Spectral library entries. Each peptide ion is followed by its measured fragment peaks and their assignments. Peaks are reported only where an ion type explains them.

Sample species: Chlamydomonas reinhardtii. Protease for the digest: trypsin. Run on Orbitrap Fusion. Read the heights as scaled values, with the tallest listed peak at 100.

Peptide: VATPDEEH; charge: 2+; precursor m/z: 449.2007
110.071 [14%] (immonium H)
143.118 [44%] (a2)
156.077 [46%] (y1)
171.113 [51%] (b2)
213.086 [13%] (internal PD)
267.108 [17%] (y2-18)
272.160 [14%] (b3)
285.119 [23%] (y2)
313.624 [64%] (y5^2)
355.144 [14%] (y6-18^2)
364.148 [15%] (y6^2)
390.662 [14%] (y7-18^2)
414.162 [30%] (y3)
471.170 [14%] (internal PDEE)
529.188 [26%] (y4)
626.241 [100%] (y5)
727.288 [39%] (y6)
Confidence: high, 99%

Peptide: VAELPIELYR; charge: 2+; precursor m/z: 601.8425
143.118 [14%] (a2)
171.113 [23%] (b2)
175.119 [7%] (y1)
272.160 [5%] (a3)
300.155 [38%] (b3)
314.171 [5%] (internal AEL)
395.726 [23%] (y6^2)
580.308 [7%] (y4)
790.446 [100%] (y6)
903.529 [12%] (y7)
1032.571 [16%] (y8)
1103.607 [5%] (y9)
Confidence: high, 99%